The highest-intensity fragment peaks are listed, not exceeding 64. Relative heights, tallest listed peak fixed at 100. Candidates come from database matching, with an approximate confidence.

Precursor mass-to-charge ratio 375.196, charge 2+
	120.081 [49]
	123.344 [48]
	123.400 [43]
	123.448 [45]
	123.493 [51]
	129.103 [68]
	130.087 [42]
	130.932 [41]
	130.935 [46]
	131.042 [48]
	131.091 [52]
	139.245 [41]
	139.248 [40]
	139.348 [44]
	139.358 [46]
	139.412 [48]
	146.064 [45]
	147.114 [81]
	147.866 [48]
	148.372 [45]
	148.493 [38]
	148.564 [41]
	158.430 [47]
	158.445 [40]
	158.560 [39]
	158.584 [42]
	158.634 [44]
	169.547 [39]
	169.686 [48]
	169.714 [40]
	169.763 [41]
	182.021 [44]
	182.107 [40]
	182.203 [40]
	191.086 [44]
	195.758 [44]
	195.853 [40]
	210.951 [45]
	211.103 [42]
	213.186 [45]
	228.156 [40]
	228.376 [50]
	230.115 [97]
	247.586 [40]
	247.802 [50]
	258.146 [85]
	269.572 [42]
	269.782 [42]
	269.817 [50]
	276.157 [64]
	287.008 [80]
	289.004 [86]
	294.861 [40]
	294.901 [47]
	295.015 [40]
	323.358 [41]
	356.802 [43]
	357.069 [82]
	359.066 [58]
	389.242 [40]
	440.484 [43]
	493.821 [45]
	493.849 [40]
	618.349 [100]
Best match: MSAALEK
Confidence: 90%
Runners-up: -
Elemental formula: C31H56N8O11S
Theoretical neutral mass: 748.3789 Da
Share of listed intensity explained: 17%
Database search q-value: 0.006
Explained peaks: 618.349 is y6, 258.146 is y2-H2O, 147.114 is y1, 129.103 is y1-H2O, 276.157 is y2, 191.086 is a2, 130.087 is y1-NH3, 389.242 is y3

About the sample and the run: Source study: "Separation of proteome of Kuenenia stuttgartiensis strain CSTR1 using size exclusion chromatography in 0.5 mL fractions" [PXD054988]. The sample is from Candidatus Kuenenia stuttgartensis. The sample: run type: fraction series; strain: CSTR1; material: cell extract; extract: size exclusion fraction F18 (0.5 mL); fraction: F18. Enzyme used for proteolysis: trypsin. Instrument used: Orbitrap Fusion. Fragmentation used: HCD.